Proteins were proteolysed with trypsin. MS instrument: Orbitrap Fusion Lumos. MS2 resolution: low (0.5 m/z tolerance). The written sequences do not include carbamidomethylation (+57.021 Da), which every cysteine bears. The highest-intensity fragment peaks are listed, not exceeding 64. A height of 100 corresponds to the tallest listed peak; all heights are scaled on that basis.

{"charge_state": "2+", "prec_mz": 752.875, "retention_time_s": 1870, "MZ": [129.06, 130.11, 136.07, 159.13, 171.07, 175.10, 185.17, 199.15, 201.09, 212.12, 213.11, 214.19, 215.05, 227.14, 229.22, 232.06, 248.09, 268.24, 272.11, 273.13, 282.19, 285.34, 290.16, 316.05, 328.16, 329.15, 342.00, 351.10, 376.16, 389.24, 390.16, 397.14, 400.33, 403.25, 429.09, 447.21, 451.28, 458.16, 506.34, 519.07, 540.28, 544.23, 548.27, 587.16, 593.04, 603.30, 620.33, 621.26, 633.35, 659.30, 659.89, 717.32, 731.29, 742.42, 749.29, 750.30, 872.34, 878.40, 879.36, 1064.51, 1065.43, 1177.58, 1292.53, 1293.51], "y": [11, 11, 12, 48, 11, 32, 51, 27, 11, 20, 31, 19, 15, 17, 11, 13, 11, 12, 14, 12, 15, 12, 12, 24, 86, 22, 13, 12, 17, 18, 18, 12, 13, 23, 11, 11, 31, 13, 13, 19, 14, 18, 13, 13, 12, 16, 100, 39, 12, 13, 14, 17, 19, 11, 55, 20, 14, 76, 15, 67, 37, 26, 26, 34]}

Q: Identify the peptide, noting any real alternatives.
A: LVDLWEEPYQGR (99%)

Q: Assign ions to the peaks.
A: immonium Y (136.07); immonium W (159.13); y1 (175.10); a2 (185.17); b2 (213.11); y2 (232.06); b3 (328.16); y5-NH3 (603.30); y5 (620.33); y5 13C (621.26); y6-H2O (731.29); y6 (749.29); y6 13C (750.30); y7 (878.40); y7 13C (879.36); y8 (1064.51); y8 13C (1065.43); y9 (1177.58); y10 (1292.53)

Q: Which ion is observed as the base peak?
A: It is y5 at m/z 620.33: the last 5 residues (PYQGR), charge 1+.

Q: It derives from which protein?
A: G8 domain-containing protein (CHLRE_06g279700v5, A0A2K3DPJ3), residues 803 to 814.